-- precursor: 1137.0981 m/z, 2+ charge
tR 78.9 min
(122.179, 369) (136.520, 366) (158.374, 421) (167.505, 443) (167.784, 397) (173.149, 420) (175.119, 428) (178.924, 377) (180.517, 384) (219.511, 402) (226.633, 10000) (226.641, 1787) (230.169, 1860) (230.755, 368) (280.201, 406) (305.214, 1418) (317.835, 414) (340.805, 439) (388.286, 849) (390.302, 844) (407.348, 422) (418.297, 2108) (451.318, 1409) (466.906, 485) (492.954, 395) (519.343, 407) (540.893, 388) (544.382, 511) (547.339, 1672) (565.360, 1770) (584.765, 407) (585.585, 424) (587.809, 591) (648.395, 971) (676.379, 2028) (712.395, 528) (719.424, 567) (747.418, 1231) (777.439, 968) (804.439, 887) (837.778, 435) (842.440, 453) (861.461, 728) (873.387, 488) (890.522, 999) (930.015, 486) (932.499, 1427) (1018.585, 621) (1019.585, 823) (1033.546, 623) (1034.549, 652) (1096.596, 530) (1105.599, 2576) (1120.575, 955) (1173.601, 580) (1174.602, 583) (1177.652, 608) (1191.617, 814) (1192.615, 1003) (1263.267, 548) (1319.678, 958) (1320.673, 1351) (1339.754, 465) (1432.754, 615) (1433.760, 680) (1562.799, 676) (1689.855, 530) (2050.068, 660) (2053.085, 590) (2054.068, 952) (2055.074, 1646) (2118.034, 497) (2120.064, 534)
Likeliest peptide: (tmtpro)-LEEAGGATSAQIEM(ox)NK(tmtpro), very strong
Modified residues: a TMTpro tag on the N-terminus, oxidation on M14 and a TMTpro tag on K16 | Molecular formula: C83[13C]14H163N21[15N]4O34S | Calculated mass: 2272.1866 Da | Share of listed intensity explained: 44% | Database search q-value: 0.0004 | Neutral mass: 2272.182 Da
Assignments: 418.297 -> b1, 676.379 -> b3, 565.360 -> y2, 547.339 -> b2, 932.499 -> b7, 305.214 -> cleaved tag, 451.318 -> y1, 1320.673 -> b11 iso1, 747.418 -> b4, 1192.615 -> b10 iso1, 890.522 -> y5-CH4SO, 648.395 -> y3-CH4SO, 777.439 -> y4-CH4SO, 1319.678 -> b11, 1120.575 -> b9, 804.439 -> b5, 390.302 -> a1, 1191.617 -> b10, 861.461 -> b6, 1433.760 -> b12 iso1, 1034.549 -> b8 iso1, 1033.546 -> b8, 1018.585 -> y6-CH4SO, 1432.754 -> b12, 1174.602 -> b10-H2O iso1, 1173.601 -> b10-H2O, 719.424 -> a4, 712.395 -> y3, 519.343 -> a2

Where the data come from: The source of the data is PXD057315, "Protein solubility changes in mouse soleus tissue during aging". The biological material was derived from Mus musculus. The peptides result from digestion with trypsin. Spectra were acquired by HCD fragmentation; the instrument was Orbitrap Exploris 480.